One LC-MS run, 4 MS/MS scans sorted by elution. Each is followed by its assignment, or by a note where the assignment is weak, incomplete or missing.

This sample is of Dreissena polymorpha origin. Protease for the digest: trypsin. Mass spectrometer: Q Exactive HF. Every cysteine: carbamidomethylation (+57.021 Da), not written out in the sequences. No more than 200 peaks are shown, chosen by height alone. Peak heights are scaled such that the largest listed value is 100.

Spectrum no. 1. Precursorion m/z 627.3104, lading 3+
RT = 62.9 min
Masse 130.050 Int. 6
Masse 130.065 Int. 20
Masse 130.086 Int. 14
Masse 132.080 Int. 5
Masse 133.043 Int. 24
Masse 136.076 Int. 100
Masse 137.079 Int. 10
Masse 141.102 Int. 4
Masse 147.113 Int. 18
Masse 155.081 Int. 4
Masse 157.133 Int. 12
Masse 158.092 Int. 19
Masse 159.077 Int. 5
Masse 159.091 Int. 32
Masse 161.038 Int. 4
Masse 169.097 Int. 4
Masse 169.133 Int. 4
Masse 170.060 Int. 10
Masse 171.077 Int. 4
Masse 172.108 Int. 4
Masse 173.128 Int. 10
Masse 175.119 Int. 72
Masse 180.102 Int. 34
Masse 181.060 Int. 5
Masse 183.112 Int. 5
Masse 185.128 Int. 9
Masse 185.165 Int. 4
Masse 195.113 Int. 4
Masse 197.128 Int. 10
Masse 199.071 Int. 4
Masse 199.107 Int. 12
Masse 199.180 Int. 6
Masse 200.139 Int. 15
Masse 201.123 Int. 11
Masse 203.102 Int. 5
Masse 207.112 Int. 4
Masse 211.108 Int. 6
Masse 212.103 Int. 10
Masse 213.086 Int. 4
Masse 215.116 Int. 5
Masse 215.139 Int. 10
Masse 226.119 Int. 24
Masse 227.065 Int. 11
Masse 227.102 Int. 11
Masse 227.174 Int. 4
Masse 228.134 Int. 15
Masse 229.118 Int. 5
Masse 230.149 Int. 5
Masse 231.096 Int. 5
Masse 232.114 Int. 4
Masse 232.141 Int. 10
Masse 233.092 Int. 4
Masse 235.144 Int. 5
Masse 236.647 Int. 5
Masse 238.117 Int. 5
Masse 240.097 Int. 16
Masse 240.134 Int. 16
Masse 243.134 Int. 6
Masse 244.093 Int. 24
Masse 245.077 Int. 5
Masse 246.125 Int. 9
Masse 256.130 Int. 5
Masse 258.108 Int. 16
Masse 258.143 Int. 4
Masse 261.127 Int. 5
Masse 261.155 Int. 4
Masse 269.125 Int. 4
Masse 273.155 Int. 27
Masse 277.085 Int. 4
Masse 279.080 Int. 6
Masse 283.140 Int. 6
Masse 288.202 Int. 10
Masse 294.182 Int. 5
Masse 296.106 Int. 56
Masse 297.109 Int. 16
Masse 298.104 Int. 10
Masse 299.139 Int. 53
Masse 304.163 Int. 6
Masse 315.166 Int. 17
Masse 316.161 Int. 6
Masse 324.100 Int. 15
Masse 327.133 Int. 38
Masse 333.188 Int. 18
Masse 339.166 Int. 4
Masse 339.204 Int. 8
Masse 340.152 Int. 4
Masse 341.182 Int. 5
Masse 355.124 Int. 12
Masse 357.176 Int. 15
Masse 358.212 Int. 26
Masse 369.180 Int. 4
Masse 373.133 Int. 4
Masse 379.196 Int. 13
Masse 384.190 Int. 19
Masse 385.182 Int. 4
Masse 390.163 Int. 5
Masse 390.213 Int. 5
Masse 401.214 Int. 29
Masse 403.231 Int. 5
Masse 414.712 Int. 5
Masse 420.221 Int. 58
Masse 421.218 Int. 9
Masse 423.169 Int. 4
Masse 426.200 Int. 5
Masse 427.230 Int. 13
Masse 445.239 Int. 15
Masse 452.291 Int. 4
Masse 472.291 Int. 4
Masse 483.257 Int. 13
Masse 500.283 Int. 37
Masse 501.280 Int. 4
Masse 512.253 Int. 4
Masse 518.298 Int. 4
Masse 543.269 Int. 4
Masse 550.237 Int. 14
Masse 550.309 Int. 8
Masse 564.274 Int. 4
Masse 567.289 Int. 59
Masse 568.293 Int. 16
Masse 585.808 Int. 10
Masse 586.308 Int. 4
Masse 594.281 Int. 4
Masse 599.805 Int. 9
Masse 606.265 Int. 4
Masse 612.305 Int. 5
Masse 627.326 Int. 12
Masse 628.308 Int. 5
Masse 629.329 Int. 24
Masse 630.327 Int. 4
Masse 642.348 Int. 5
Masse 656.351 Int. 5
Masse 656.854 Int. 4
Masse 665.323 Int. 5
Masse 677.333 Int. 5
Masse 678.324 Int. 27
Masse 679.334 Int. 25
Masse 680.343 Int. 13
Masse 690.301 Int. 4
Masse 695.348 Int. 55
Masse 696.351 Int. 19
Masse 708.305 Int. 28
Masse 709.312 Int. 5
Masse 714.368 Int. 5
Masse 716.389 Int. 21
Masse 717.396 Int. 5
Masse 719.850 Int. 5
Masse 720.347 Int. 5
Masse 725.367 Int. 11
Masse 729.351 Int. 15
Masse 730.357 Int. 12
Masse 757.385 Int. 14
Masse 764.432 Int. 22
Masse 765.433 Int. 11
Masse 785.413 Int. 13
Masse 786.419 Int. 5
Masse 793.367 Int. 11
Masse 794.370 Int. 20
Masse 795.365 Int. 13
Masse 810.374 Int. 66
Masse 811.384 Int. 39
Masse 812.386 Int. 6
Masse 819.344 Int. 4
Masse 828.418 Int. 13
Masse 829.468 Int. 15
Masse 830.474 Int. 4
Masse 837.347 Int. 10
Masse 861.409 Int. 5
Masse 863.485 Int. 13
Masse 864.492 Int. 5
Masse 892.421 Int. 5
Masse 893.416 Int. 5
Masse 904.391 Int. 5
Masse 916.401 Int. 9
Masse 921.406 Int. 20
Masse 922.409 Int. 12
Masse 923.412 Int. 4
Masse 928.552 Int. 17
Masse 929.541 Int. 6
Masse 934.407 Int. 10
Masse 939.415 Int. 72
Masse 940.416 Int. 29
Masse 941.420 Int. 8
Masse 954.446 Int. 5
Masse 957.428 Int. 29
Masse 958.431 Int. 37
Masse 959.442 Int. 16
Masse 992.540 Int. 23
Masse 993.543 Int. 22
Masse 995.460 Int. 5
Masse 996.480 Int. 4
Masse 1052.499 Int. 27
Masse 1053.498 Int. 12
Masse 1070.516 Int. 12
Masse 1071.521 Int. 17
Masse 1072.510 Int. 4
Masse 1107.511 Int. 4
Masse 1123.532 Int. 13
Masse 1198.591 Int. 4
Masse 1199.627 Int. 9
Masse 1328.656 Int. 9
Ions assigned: 175.119 = y1 | 232.141 = y2 | 333.188 = y3 | 420.221 = y4 | 567.289 = y5 | 695.348 = y6 | 810.374 = y7 | 939.415 = y8 | 1052.499 = y9 | 1123.532 = y10 | 273.155 = b2 | 401.214 = b3 | 500.283 = b4 | 629.329 = b5 | 315.166 = b5^2+ | 757.385 = b6 | 379.196 = b6^2+ | 828.418 = b7 | 414.712 = b7^2+ | 158.092 = y1-NH3 | 215.116 = y2-NH3 | 316.161 = y3-NH3 | 677.333 = y6-H2O | 678.324 = y6-NH3 | 921.406 = y8-H2O | 256.130 = b2-NH3 | 384.190 = b3-NH3 | 483.257 = b4-NH3 | 612.305 = b5-NH3 | 472.291 = a4 | 339.166 = int(QVE-H2O) | 355.124 = int(EDQ-H2O) | 357.176 = int(QVE) | 373.133 = int(EDQ) | 568.293 = y5 M+1 | 630.327 = b5 M+1 | 696.351 = y6 M+1 | 811.384 = y7 M+1 | 812.386 = y7 M+2 | 922.409 = y8-H2O M+1 | 923.412 = y8-H2O M+2 | 940.416 = y8 M+1 | 941.420 = y8 M+2 | 1053.498 = y9 M+1
Plausible peptides:
#1 (carb)-TKQVEQALEDQFSTGR, 70%
#2 TK(carb)QVEQALEDQFSTGR, 20%

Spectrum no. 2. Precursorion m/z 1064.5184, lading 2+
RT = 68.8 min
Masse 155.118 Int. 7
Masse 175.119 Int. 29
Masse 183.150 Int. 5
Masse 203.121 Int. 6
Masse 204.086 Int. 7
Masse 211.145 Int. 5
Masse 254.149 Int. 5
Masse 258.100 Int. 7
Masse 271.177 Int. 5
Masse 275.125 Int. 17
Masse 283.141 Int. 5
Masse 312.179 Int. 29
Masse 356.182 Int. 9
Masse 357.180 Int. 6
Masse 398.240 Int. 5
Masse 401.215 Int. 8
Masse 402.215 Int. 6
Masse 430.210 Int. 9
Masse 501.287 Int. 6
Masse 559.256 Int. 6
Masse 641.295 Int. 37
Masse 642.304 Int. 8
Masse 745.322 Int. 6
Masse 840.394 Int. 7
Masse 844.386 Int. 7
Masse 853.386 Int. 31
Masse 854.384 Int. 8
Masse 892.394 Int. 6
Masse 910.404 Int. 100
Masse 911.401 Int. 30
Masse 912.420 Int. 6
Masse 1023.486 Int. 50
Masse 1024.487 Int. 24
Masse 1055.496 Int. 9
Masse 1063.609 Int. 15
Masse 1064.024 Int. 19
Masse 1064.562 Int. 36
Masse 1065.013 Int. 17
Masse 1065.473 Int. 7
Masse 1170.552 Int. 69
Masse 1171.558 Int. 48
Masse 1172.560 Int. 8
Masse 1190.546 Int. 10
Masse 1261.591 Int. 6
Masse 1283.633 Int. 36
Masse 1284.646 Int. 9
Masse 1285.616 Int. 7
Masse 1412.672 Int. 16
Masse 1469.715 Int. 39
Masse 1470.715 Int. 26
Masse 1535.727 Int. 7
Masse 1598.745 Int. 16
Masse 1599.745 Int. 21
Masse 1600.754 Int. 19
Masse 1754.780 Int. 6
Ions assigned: 175.119 = y1 | 312.179 = y2 | 641.295 = y5 | 853.386 = y7 | 910.404 = y8 | 1023.486 = y9 | 1170.552 = y10 | 1283.633 = y11 | 1412.672 = y12 | 1469.715 = y13 | 1598.745 = y14 | 844.386 = b9 | 892.394 = y8-H2O | 203.121 = a2 | 1055.496 = precursor-NH3^2+ | 642.304 = y5 M+1 | 854.384 = y7 M+1 | 911.401 = y8 M+1 | 1024.487 = y9 M+1 | 1171.558 = y10 M+1 | 1172.560 = y10 M+2 | 1284.646 = y11 M+1 | 1470.715 = y13 M+1 | 1599.745 = y14 M+1 | 1600.754 = y14 M+2
Plausible peptides:
#1 VMAGGLEGEIFLGPDAEEHR selected as M+1, 99%
Elemental formula: C92H143N25O31S
Calculated monoisotopic mass: 2126.0103 Da
Bonds covered: 11 of 19
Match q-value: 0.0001
Protein: Uncharacterized protein (DPMN_165466, A0A9D4EWX0)

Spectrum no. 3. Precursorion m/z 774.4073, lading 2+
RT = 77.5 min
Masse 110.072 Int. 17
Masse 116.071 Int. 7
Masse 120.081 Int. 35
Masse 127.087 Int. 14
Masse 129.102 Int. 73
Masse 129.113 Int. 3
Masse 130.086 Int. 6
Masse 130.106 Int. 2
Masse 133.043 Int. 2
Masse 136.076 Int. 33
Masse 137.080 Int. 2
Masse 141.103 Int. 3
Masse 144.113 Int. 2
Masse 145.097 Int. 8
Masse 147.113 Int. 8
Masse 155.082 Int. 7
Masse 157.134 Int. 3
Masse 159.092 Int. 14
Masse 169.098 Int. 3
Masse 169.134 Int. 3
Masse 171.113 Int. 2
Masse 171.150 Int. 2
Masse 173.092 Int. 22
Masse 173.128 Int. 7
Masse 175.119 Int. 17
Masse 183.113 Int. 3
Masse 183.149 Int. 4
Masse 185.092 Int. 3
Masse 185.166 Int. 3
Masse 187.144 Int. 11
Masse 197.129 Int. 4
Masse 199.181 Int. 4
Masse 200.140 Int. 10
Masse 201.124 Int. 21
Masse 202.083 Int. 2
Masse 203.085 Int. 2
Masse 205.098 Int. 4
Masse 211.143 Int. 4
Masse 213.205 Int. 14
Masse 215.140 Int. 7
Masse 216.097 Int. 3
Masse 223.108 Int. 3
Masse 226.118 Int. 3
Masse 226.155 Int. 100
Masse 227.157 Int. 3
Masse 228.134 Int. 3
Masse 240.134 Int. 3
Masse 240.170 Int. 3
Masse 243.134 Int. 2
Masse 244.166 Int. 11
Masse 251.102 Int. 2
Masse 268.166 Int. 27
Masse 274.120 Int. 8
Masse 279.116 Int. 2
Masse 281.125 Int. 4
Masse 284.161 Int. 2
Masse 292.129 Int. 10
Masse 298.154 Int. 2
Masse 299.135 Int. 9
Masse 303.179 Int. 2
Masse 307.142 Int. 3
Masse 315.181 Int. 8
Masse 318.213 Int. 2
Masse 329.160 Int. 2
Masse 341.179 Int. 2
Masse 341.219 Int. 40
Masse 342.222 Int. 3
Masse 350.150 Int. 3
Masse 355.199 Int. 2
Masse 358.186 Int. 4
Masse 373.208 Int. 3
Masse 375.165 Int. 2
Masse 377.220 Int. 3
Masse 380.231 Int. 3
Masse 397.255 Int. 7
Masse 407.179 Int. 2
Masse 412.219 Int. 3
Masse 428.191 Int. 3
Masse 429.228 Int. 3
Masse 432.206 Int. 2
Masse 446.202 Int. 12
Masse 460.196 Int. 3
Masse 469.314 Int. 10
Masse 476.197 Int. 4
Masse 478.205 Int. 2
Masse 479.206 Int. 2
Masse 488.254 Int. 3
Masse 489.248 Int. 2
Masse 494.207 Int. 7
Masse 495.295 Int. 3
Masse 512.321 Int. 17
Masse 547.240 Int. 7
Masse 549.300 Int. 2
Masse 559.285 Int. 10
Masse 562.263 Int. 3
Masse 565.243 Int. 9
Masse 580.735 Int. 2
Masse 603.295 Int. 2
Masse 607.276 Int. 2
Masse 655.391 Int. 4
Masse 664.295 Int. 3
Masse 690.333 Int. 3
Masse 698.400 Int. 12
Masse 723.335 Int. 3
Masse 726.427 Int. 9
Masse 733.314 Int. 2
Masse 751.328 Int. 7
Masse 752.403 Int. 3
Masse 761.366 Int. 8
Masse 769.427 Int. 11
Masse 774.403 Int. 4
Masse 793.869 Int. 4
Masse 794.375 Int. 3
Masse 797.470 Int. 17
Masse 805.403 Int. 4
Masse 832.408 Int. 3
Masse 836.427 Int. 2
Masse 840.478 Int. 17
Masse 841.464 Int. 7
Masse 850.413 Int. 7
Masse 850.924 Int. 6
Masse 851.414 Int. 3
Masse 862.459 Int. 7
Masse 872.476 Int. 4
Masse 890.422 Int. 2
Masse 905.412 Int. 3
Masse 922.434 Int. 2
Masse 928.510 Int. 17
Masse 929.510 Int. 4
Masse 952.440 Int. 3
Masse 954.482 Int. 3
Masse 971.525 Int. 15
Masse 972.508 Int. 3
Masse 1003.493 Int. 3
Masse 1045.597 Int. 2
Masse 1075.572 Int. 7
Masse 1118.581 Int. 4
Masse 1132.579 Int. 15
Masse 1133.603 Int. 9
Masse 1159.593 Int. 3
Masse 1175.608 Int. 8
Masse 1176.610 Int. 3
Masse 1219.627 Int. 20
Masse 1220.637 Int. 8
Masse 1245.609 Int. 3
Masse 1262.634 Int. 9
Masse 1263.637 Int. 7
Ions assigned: 116.071 = y1 | 244.166 = y2 | 341.219 = y3 | 512.321 = y4 | 698.400 = y5 | 769.427 = y6 | 840.478 = y7 | 971.525 = y8 | 1118.581 = y9 | 1175.608 = y10 | 1262.634 = y11 | 173.092 = b2 | 373.208 = b4 | 850.413 = b9 | 226.155 = y2-H2O | 495.295 = y4-NH3 | 752.403 = y6-NH3 | 954.482 = y8-NH3 | 1245.609 = y11-NH3 | 155.082 = b2-H2O | 268.166 = b3-H2O | 355.199 = b4-H2O | 412.219 = b5-H2O | 559.285 = b6-H2O | 690.333 = b7-H2O | 761.366 = b8-H2O | 832.408 = b9-H2O | 145.097 = a2 | 774.403 = precursor^2+ | 274.120 = int(MAA) | 292.129 = int(SGF) | 329.160 = int(AAW) | 397.255 = int(K(carb)PK) | 429.228 = int(AWK(carb)) | 120.081 = imm. F | 159.092 = imm. W | 227.157 = y2-H2O M+1 | 342.222 = y3 M+1 | 851.414 = b9 M+1 | 1176.610 = y10 M+1 | 1263.637 = y11 M+1
Plausible peptides:
#1 ATISGFMAAWK(carb)PKP, 90%
Elemental formula: C72H110N18O18S
Calculated monoisotopic mass: 1546.7966 Da
Bonds covered: 12 of 13
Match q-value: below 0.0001
Protein: ATP synthase alpha subunit C-terminal domain-containing protein (DPMN_112918, A0A9D4KHR7)

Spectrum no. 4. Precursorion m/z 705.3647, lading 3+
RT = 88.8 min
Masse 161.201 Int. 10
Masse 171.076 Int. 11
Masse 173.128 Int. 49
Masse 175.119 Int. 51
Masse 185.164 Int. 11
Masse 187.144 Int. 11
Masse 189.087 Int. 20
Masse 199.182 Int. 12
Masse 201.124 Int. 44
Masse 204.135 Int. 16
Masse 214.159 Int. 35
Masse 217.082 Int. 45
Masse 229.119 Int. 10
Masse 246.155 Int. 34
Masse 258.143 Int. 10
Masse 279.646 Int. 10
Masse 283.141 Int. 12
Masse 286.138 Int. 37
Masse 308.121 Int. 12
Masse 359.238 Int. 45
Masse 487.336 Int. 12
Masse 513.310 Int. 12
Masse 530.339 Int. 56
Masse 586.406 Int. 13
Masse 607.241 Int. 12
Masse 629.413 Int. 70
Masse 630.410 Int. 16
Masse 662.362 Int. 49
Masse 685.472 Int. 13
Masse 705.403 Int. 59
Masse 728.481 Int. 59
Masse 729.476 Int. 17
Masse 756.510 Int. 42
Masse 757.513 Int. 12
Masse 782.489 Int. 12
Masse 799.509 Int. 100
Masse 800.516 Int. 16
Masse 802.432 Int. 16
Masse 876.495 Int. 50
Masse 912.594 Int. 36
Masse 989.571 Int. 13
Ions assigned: 175.119 = y1 | 246.155 = y2 | 359.238 = y3 | 530.339 = y4 | 629.413 = y5 | 728.481 = y6 | 799.509 = y7 | 912.594 = y8 | 217.082 = b2 | 513.310 = y4-NH3 | 782.489 = y7-NH3 | 607.241 = b6-H2O | 189.087 = a2 | 308.121 = int(SGY) | 800.516 = y7 M+1
Plausible peptides:
#1 SETSGYLEDGYLAVVK(carb)LAR, 90%
Elemental formula: C93H148N24O32
Calculated monoisotopic mass: 2113.0691 Da
Bonds covered: 9 of 18
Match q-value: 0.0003
Protein: Annexin (DPMN_098065, A0A9D4R6A9)